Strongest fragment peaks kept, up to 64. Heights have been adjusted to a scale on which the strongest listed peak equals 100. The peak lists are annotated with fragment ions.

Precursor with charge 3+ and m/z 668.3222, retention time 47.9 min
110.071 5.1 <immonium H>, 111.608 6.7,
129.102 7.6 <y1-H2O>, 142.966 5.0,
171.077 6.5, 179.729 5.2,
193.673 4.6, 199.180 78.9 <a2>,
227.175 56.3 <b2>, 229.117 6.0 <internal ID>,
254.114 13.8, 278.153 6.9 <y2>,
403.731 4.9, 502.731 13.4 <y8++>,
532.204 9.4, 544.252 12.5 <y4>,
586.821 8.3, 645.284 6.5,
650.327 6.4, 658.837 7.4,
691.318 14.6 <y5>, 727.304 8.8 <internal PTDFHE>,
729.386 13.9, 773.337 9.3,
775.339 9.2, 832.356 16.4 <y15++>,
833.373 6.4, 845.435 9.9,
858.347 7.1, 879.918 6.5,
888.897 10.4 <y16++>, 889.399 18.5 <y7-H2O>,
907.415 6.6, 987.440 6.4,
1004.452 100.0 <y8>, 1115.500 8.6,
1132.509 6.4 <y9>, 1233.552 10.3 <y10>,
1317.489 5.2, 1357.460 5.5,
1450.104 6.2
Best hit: LLIDGSGNTQPTDFHEMK, probability 99%
Explained intensity: 67%; Bond coverage: 8 of 17; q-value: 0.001

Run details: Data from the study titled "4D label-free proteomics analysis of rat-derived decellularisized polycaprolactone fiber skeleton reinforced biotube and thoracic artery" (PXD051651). The sample under study is from Rattus norvegicus. The sample: material: decellularized polycaprolactone fiber reinforced biotube. Proteolysis: trypsin. Measured on Orbitrap Fusion (HCD).